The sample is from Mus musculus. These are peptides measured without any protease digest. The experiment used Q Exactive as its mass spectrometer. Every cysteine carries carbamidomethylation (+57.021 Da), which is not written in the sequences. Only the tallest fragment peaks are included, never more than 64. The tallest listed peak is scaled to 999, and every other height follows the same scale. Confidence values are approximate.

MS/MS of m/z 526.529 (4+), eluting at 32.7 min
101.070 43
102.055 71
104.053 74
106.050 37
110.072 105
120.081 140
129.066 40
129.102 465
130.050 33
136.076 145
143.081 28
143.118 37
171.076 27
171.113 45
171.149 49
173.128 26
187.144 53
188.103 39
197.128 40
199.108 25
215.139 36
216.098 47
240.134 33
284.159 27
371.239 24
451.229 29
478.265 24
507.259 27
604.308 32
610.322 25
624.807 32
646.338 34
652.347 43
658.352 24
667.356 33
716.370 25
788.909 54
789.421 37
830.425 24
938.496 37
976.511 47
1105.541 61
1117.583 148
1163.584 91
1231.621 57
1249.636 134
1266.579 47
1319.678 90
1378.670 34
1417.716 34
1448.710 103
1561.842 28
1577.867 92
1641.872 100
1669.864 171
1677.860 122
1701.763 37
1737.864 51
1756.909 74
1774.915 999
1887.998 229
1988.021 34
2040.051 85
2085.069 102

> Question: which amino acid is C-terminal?
Serine [S].

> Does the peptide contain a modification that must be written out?
Nope.

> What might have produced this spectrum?
NTLPTKETIEQEKRSEIS
Match probability: 0.99

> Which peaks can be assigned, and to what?
101.07 → Q immonium
102.06 → E immonium
106.05 → y1
188.10 → a2
216.10 → b2
788.91 → y13++
976.51 → y8
1105.54 → y9
1319.68 → y11
1448.71 → y12
1677.86 → y14
1756.91 → y15-H2O
1774.92 → y15
1888.00 → y16

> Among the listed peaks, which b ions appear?
b2.